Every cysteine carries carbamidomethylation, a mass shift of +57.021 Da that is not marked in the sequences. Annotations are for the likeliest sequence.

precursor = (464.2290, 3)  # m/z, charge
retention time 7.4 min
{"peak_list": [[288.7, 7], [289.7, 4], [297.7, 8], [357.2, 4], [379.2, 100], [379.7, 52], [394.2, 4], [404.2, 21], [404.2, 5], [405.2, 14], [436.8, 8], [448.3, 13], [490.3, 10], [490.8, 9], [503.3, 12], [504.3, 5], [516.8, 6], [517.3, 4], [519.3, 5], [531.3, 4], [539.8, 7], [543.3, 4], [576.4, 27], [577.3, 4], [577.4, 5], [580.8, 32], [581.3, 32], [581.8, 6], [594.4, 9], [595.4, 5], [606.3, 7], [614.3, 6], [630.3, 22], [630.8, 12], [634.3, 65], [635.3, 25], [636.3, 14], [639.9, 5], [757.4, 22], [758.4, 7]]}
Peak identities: {"757.4": "y(6)", "379.2": "y(6)²⁺", "436.8": "y(7)²⁺ +D", "516.8": "y(8)²⁺ +C", "580.8": "y(9)²⁺ +K", "630.3": "y(10)²⁺ +V", "519.3": "b(4)", "634.3": "b(5) +D", "404.2": "b(10)³⁺", "635.3": "b(5) iso1", "758.4": "y(6) iso1"}
Best match: MVKCDPRHGKY
Confidence: high
Modifications: only the fixed ones
Formula: C59H95N19O16S2
Theoretical neutral mass: 1389.6646 Da
Mass error: +0.4 ppm
Bonds covered: 6 of 10
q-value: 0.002
Residues the ladder does not order: P6-K10

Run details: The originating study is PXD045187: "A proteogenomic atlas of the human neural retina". This one is from Homo sapiens. Sample conditions: material: neural retina; clinical group: healthy (no visual impairment). Protease used: chymotrypsin. Mass spectrometer used: timsTOF Pro 2. Fragment masses are of low resolution, good to about 0.5 m/z.